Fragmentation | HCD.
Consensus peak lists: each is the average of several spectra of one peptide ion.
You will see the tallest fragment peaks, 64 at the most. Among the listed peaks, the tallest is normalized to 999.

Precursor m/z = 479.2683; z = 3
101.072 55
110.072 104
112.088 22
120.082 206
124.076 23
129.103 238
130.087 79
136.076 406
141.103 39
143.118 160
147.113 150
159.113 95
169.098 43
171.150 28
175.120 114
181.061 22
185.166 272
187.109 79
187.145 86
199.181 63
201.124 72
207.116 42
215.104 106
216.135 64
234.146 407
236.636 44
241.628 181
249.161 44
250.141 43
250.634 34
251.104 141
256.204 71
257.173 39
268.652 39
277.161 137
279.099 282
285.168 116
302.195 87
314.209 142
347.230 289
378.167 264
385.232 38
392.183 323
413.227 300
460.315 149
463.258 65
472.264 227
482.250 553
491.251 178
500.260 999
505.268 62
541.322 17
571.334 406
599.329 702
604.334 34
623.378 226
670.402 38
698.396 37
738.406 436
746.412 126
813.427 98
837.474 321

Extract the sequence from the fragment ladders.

Precursor m/z 479.2683 at 3+ works out to 1434.783 Da neutral mass.

y series, read from the C-terminus, starting from water plus a proton (19.018):
y1 147.113: +128.095 = K
y2 234.146: +87.033 = S
y3 347.230: +113.084 = L/I
y4 460.315: +113.085 = L/I
y5 623.378: +163.063 = Y
y6 738.406: +115.028 = D
y7 837.474: +99.068 = V
From the end of the y ladder to the whole peptide (MH+): 598.32 = a gap, left open

In the b series, reading runs from the N-terminus and begins at a proton (1.007):
b2 285.168: +284.161 = a gap that fits Q + R (order open)
b3 413.227: +128.059 = Q
b4 500.260: +87.033 = S
b5 599.329: +99.069 = V
b6 698.396: +99.067 = V
b7 813.427: +115.031 = D

These steps get as far as <284.161>QSVVDYLLSK, leaving the gaps open. L = Leu or Ile.

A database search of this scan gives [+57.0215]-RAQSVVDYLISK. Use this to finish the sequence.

284.161 = [+57.0215]-RA (calculated 284.160)
Calculated mass 1434.783 Da; observed 1434.783 Da.

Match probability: 99%
Annotation: {"b4": 500.260, "b5": 599.329, "b4-H2O": 482.250, "y6": 738.406, "y2": 234.146, "imm Y": 136.076, "a5": 571.334, "int. DYL": 392.183, "y7": 837.474, "b3": 413.227, "y3": 347.230, "int. DY": 279.099, "int. VDY": 378.167, "y1-H2O": 129.103, "a4": 472.264, "y5": 623.378, "b4-H2O^2+": 241.628, "int. VDYL": 491.251, "y1": 147.113, "y4": 460.315, "int. LIS": 314.209, "int. DY-CO": 251.104, "int. YL": 277.161, "b2": 285.168, "int. VD": 215.104, "b7": 813.427, "int. SV-CO": 159.113, "int. SV": 187.109, "y1-NH3": 130.087, "int. IS": 201.124, "y2-H2O": 216.135, "int. DYLI": 505.268, "imm Q": 101.072, "int. YL-CO": 249.161, "int. SV-H2O": 169.098, "b3^2+": 207.116, "a2": 257.173, "a6": 670.402, "a3": 385.232, "b6": 698.396, "b4^2+": 250.634, "imm R-NH3": 112.088}